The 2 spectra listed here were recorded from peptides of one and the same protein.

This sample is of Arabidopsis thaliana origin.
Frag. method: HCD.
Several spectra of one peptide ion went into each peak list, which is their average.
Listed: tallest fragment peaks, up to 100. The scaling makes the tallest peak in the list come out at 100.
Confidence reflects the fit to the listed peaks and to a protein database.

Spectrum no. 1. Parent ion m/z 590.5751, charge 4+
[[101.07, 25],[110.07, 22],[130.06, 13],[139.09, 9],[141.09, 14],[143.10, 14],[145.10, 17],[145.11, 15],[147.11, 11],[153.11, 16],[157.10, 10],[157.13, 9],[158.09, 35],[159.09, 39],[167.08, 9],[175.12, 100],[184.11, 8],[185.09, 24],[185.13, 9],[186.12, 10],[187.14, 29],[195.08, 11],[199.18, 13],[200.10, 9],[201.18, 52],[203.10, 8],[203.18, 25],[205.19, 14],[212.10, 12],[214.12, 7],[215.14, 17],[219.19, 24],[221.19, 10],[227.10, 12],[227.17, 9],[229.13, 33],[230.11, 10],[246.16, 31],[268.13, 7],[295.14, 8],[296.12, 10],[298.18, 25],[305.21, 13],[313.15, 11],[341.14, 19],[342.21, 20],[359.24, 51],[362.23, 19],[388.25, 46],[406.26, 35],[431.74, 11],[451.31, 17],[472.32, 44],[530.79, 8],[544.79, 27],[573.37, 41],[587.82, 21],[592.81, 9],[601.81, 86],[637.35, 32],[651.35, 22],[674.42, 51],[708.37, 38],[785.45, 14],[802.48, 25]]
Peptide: [iTRAQ8plex]-TWGGRPENVNAAQTTLLAR (firm, 99%)
Peak labels:
- y1, 175.12
- b8^2, 601.81
- y3, 359.24
- y6, 674.42
- y4, 472.32
- y5, 573.37
- immonium W, 159.09
- b10^2, 708.37
- b1, 406.26
- y1-NH3, 158.09
- y2-NH3, 229.13
- y2, 246.16
- int(TL-CO), 187.14
- b7^2, 544.79
- y7, 802.48
- immonium Q, 101.07
- int(TT-H2O), 185.09
- b9^2, 651.35
- y3-NH3, 342.21
- int(PEN), 341.14
- int(TL), 215.14
- y7-NH3, 785.45
- whole tag, 305.21
- int(LL-CO), 199.18
- int(PE), 227.10
- int(QT-H2O), 212.10
- b5^2, 431.74
- int(NV-CO), 186.12
- int(QT), 230.11
- int(LL), 227.17
- int(LA), 185.13
- b8-H2O^2, 592.81
- int(AQ), 200.10
- int(LA-CO), 157.13
- int(TT), 203.10
- int(NV), 214.12

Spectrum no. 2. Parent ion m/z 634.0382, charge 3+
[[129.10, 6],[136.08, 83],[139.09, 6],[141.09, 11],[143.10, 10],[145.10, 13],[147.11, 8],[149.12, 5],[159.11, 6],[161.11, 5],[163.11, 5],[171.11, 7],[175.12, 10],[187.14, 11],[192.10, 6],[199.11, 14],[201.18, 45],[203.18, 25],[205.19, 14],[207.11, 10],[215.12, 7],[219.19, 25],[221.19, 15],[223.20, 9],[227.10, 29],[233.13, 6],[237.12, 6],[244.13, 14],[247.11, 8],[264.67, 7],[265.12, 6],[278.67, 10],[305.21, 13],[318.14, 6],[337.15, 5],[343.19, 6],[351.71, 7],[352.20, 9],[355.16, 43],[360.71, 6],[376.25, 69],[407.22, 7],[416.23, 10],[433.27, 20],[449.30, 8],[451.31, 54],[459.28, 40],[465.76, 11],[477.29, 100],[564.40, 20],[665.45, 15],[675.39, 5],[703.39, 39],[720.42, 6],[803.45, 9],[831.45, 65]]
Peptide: [iTRAQ8plex]-ATPEQVAAYTLK[iTRAQ8plex] (firm, 99%)
Peak labels:
- b2, 477.29
- immonium Y, 136.08
- b1, 376.25
- b5, 831.45
- y1, 451.31
- int(PEQ), 355.16
- b2-H2O, 459.28
- b4, 703.39
- int(PE), 227.10
- y2, 564.40
- y3, 665.45
- int(TP), 199.11
- whole tag, 305.21
- a5, 803.45
- a2, 449.30
- int(YT-H2O), 247.11
- int(VA), 171.11
- int(YT), 265.12
- int(YT-CO), 237.12
- a4, 675.39
- int(PEQ-H2O), 337.15

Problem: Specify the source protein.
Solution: Fructose-bisphosphate aldolase 2, chloroplastic (FBA2, Q944G9).

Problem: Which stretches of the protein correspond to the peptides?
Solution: ATPEQVAAYTLK (281-292), TWGGRPENVNAAQTTLLAR (348-366).

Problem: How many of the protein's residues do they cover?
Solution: 31 of the 398 residues, or 8%.